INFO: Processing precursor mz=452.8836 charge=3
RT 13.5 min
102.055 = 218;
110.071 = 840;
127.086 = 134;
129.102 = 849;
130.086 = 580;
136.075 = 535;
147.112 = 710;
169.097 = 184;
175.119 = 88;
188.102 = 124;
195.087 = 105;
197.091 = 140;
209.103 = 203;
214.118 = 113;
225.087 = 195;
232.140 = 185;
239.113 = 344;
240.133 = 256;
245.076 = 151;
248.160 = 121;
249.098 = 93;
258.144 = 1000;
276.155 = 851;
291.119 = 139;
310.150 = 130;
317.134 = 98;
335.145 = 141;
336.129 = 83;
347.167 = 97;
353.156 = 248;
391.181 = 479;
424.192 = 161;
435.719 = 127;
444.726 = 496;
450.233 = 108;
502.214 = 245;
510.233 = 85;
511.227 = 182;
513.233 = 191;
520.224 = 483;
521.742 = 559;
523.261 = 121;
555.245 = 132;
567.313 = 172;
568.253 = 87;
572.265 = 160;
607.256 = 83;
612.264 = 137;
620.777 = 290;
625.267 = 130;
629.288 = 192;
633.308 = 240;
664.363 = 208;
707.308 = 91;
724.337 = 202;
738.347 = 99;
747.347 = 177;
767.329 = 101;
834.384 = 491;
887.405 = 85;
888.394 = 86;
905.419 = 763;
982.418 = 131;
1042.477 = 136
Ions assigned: 147.112 is y1 +K | 276.155 is y2 +E | 391.181 is y3 +D | 520.224 is y4 +E | 633.308 is y5 +L | 747.347 is y6 +N | 834.384 is y7 +S | 905.419 is y8 +A | 1042.477 is y9 +H | 521.742 is y9++ | 572.265 is y10++ +T | 629.288 is y11++ +N | 214.118 is b2 +VN | 523.261 is b5 +THA | 724.337 is b7 +SN | 129.102 is y1-H2O | 130.086 is y1-NH3 | 258.144 is y2-H2O | 502.214 is y4-H2O | 887.405 is y8-H2O | 888.394 is y8-NH3 | 513.233 is y9-NH3++ | 620.777 is y11-NH3++ | 197.091 is b2-NH3 | 707.308 is b7-NH3 | 209.103 is internal-HA | 239.113 is internal-TH | 245.076 is internal-ED | 310.150 is internal-THA | 335.145 is internal-NTH-H2O | 353.156 is internal-NTH | 424.192 is internal-NTHA | 102.055 is imm. E | 110.071 is imm. H
Proposed peptides:
- VNTHASNLEDEK - near certain, 99%
Elemental formula: C55H89N17O23
Calculated monoisotopic mass: 1355.6317 Da
Mass error: -2.0 ppm
Explained intensity: 71%
Backbone bonds with an ion: 11 of 11
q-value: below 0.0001
Observed mass: 1355.629 Da
Order not shown by the fragments: none

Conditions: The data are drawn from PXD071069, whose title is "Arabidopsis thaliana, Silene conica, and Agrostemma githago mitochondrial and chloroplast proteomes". Peptides were generated by digestion with trypsin. Acquired on Q Exactive HF with HCD.